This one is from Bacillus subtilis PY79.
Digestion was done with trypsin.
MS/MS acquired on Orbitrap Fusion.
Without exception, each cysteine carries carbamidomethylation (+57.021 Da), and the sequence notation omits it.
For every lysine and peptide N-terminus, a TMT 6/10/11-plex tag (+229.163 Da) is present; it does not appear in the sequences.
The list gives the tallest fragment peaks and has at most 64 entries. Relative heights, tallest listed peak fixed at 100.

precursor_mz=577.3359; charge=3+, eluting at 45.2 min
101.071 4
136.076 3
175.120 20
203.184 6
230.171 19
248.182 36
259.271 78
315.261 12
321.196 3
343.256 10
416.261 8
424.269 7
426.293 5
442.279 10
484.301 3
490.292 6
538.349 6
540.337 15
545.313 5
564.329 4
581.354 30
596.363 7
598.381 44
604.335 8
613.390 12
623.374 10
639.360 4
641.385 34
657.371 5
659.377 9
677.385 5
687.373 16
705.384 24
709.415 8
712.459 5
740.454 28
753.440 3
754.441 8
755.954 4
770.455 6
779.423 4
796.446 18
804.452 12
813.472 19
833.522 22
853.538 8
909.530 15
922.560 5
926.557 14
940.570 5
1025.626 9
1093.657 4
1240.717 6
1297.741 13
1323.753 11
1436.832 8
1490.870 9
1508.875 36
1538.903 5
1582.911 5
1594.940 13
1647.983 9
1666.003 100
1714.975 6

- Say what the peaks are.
  m/z 175.120: y1
m/z 598.381: y5
m/z 813.472: y7
m/z 926.557: y8
m/z 1025.626: y9
m/z 1240.717: y11
m/z 343.256: b1
m/z 490.292: b2
m/z 604.335: b3
m/z 705.384: b4
m/z 804.452: b5
m/z 426.293: y3-H2O
m/z 484.301: y4-NH3
m/z 581.354: y5-NH3
m/z 709.415: y6-NH3
m/z 796.446: y7-NH3
m/z 909.530: y8-NH3
m/z 1323.753: y12-CH4SO
m/z 540.337: b3-CH4SO
m/z 641.385: b4-CH4SO
m/z 687.373: b4-H2O
m/z 740.454: b5-CH4SO
m/z 853.538: b6-CH4SO
m/z 940.570: b7-CH4SO
m/z 315.261: a1
m/z 677.385: a4
m/z 424.269: int(PGIR)
m/z 101.071: immonium Q
m/z 230.171: whole tag

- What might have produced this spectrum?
  LM(ox)NTVLSQPGIRR - 99%